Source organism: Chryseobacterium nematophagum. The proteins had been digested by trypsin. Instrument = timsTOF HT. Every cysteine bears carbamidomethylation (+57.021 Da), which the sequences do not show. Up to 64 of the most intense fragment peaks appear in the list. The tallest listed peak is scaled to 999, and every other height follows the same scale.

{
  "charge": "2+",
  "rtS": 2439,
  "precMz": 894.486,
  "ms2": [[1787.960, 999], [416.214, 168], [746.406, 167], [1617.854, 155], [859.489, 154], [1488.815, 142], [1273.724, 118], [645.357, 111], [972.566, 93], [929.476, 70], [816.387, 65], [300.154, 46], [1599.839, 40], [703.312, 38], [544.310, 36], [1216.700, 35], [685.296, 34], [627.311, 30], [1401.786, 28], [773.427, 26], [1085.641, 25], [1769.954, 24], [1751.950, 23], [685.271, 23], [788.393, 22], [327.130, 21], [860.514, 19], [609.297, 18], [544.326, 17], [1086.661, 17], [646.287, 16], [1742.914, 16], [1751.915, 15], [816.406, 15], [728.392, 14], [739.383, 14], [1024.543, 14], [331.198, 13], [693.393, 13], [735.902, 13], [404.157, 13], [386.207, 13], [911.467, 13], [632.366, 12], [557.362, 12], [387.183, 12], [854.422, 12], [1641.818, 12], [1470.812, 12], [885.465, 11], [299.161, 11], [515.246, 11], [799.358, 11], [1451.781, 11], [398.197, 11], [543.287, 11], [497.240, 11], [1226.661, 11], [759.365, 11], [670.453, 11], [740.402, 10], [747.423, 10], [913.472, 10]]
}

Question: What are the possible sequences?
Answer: GIESQGMLLLTTKPDGK
Confidence in the match: 99%

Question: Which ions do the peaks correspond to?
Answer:
p 1787.960
y4 416.214
y7 746.406
y15 1617.854
y8 859.489
y14 1488.815
y12 1273.724
y6 645.357
y9 972.566
b9 929.476
b8 816.387
b3 300.154
y15-H2O 1599.839
b7 703.312
y5 544.310
y11 1216.700
b7-H2O 685.296
y13 1401.786
a8 788.393
y7-H2O 728.392
b10-H2O 1024.543
int(TTK) 331.198
y14-H2O^2 735.902
int(SQGM) 404.157
b9-H2O 911.467
b4 387.183
y14-H2O 1470.812
p-H2O^2 885.465
b5 515.246
b8-NH3 799.358
b14-H2O 1451.781
b5-H2O 497.240
b12-H2O 1226.661

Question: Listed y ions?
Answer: y4, y5, y6, y7, y8, y9, y11, y12, y13, y14 and y15.

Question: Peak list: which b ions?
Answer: b3, b4, b5, b7, b8 and b9.